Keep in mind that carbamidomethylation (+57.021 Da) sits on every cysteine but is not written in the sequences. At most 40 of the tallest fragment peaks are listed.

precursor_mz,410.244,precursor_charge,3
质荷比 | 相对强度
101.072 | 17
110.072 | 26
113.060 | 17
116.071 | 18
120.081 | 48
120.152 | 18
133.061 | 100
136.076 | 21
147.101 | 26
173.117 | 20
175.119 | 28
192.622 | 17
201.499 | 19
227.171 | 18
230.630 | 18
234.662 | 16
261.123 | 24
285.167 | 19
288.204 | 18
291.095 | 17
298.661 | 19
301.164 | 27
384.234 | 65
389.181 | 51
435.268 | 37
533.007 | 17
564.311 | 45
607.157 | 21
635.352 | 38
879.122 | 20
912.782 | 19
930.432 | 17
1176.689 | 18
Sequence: QRVPLAEFLR
Certainty: 99%
Molecular formula: C56H93N17O14
Matched intensity: 37%
Order not shown by the fragments: Q1-R2, P4-L5
Explained peaks:
mz,ion
175.12,y1 +R
288.20,y2 +L
435.27,y3 +F
564.31,y4 +E
635.35,y5 +A
285.17,b2 +QR
384.23,b3 +V
192.62,b3++
101.07,a1
120.08,imm(F)

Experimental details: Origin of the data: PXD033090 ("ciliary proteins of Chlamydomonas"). Sample species: Chlamydomonas reinhardtii. Experimental condition: strain: 21gr (CC-1690, mt+); genotype: wild type; material: cilia. Proteolysis was carried out with trypsin. The measurements used Q Exactive HF as the mass spectrometer and HCD for fragmentation.